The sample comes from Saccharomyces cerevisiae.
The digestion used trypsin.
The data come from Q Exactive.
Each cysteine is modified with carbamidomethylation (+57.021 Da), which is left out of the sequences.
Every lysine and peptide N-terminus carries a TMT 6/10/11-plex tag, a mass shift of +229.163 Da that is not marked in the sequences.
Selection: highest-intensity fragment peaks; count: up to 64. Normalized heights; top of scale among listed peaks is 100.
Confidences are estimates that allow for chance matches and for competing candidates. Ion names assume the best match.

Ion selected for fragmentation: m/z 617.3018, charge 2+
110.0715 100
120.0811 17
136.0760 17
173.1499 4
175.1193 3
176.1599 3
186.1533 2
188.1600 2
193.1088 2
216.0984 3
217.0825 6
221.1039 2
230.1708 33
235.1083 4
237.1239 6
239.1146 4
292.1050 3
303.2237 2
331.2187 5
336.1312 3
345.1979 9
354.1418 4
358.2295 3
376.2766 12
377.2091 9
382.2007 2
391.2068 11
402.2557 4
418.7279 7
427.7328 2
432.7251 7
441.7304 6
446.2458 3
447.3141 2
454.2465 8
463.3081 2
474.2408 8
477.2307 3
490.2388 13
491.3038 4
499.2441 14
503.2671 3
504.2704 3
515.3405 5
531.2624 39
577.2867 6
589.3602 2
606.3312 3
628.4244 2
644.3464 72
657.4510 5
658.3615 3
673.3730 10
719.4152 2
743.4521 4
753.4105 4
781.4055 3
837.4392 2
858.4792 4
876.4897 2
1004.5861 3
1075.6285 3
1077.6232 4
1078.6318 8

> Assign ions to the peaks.
237.12	y2
345.20	b1
474.24	b2
531.26	b3
644.35	b4
781.41	b5
391.21	b5++
441.73	b6++
499.24	b7++
382.20	b5-H2O++
432.73	b6-H2O++
490.24	b7-H2O++
446.25	a2
503.27	a3
753.41	a5
217.08	int(TD)
221.10	int(HT-H2O)
239.11	int(HT)
336.13	int(HTD-H2O)
354.14	int(HTD)
110.07	H immonium
120.08	F immonium
230.17	whole tag

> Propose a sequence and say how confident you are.
1. DEGLHTDFA	almost certain, 98%

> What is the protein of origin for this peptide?
Ribonucleoside-diphosphate reductase small chain 1 (RNR2, P09938), residues 272 to 280.

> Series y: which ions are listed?
y2.

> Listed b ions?
b1, b2, b3, b4, b5, b6 and b7.

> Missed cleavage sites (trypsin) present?
There are none.